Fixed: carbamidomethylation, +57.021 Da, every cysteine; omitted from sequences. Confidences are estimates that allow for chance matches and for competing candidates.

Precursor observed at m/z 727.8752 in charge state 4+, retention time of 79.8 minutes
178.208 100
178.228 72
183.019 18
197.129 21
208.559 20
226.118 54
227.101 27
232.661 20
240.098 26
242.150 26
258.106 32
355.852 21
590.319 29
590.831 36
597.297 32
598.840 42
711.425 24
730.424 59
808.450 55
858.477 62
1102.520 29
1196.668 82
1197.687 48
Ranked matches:
1) EQPEK[+114.0429]EPELQQYVPQLQNNTILR, 60%
Fragment ions: 730.424: y6 | 858.477: y7 +Q | 1196.668: y10 +PQL | 598.840: y10++ | 258.106: b2 +EQ | 590.319: y10-NH3++ | 240.098: b2-H2O | 597.297: int(QPEK[+114.0429])

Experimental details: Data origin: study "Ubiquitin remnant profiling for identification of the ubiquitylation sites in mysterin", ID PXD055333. Taxonomy: Homo sapiens. Recorded for this sample: strain: HEK293T; material: cells; genotype: mysterin wild type overexpression; extract: K-ε-GG ubiquitin remnant peptide enrichment. Proteins were subjected to digestion with trypsin. Acquired on Orbitrap Fusion Lumos with HCD.